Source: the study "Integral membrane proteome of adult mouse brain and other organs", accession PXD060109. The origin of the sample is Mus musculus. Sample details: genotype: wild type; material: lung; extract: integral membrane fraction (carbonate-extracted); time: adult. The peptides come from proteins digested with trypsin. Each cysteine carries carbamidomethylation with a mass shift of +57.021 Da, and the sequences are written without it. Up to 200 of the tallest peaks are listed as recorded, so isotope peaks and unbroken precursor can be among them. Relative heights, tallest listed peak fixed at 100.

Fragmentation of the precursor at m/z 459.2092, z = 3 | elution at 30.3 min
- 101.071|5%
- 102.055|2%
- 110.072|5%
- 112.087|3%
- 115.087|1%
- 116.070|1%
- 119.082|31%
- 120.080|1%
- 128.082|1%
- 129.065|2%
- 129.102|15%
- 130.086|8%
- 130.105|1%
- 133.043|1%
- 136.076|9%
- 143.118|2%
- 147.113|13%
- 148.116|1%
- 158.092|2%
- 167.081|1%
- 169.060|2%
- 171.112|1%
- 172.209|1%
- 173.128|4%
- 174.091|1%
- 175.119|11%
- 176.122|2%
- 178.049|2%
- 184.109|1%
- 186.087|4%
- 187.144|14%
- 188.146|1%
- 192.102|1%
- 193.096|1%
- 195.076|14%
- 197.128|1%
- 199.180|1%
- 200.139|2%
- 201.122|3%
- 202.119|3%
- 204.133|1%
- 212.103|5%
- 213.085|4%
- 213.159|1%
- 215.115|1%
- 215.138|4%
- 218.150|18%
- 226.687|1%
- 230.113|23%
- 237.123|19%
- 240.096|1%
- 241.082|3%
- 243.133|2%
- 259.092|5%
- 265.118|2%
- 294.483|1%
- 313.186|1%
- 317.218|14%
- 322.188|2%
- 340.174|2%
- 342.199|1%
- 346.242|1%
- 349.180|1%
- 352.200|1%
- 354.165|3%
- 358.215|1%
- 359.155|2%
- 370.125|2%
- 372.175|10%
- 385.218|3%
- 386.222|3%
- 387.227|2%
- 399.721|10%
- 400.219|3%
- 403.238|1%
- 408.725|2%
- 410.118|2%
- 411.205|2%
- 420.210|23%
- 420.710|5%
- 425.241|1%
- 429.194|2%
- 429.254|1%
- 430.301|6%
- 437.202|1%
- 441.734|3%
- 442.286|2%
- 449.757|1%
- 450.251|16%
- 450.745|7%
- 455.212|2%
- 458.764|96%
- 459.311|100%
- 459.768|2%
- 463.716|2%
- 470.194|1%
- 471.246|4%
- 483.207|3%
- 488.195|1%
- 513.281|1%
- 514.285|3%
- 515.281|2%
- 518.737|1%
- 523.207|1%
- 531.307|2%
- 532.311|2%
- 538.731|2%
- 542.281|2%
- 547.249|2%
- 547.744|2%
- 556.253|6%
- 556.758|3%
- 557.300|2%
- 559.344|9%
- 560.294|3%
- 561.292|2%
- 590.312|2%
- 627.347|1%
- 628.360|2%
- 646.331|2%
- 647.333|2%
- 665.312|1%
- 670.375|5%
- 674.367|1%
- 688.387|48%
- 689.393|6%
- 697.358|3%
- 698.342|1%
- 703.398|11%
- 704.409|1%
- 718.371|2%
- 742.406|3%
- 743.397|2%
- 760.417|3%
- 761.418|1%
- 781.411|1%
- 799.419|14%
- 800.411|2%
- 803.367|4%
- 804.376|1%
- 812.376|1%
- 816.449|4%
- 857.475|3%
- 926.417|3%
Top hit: TYGQNDHTHFR (prob. 90%)
Mods: none; Calculated mass: 1374.6065 Da; Precursor error: -0.5 ppm; Share of listed intensity explained: 12%; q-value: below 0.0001; Protein's organism: Mus musculus; Neutral mass: 1374.606 Da
Peak annotations:
237.123  a2
175.119  y1
136.076  immonium Y
556.253  y9(2+)
101.071  immonium Q
110.072  immonium H
697.358  y5
556.758  y9(2+) M+1
560.294  y4
112.087  immonium R-17
926.417  y7
158.092  y1-17
463.716  y7(2+)
322.188  y2
561.292  y4 M+1
340.174  y5-18(2+)
176.122  y1 M+1
265.118  b2
547.249  y9-18(2+)
542.281  y4-18
547.744  y9-17(2+)
812.376  y6
518.737  y8-18(2+)
120.080  immonium F
349.180  y5(2+)